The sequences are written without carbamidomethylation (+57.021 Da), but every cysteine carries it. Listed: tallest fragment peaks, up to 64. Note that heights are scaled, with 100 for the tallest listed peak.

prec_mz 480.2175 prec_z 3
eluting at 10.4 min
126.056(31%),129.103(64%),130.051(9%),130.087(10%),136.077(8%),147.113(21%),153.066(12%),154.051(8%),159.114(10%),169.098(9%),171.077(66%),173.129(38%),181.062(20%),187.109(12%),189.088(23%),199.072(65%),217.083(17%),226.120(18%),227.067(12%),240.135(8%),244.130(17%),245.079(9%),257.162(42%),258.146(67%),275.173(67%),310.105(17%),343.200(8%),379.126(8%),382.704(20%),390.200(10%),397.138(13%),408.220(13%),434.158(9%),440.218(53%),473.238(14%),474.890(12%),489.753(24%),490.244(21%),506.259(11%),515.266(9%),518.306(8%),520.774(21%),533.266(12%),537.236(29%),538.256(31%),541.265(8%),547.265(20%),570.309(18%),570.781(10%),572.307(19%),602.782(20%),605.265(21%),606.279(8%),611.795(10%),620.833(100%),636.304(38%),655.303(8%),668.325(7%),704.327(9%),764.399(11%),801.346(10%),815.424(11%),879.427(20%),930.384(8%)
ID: ESES[+27.9949]VDKVM[+15.9949]DQK
Posterior probability: 0.65
Next best: ES[+27.9949]ESVDKVM[+15.9949]DQK [0.20]
The peaks do not settle the modification site.
Taxon: Homo sapiens | Precursor neutral mass: 1437.631 Da
Interpreted peaks (top candidate): 129.10 [y1-H2O]; 130.09 [y1-NH3]; 147.11 [y1]; 189.09 [a2]; 199.07 [b2-H2O]; 217.08 [b2]; 227.07 [internal-ES[+27.9949]-H2O]; 244.13 [internal-DK]; 245.08 [internal-ES[+27.9949]]; 257.16 [y2-H2O]; 258.15 [y2-NH3]; 275.17 [y2]; 343.20 [internal-VDK]; 382.70 [y6 2+]; 390.20 [y3]; 408.22 [y7-CH4SO 2+]; 440.22 [y7 2+]; 473.24 [y4-CH4SO]; 489.75 [y8 2+]; 515.27 [y9-CH4SO 2+]; 537.24 [y4]; 538.26 [y9-H2O 2+]; 547.27 [y9 2+]; 572.31 [y5-CH4SO]; 602.78 [y10-H2O 2+]; 636.30 [y5]; 655.30 [y11 2+]; 764.40 [y6]; 815.42 [y7-CH4SO]; 879.43 [y7]

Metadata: Source species: Homo sapiens. Sample details: strain: RPMI8226; material: myeloma cell line immunoprecipitate; genotype: transfected with HA-EZH2 plasmid; treatment: anti-HA immunoprecipitation (bait HA-EZH2); extract: anti-HA immunoprecipitate, SDS-PAGE gel band, trypsin digest. Digested with trypsin. Instrument used: LTQ Orbitrap. Fragmentation used: HCD.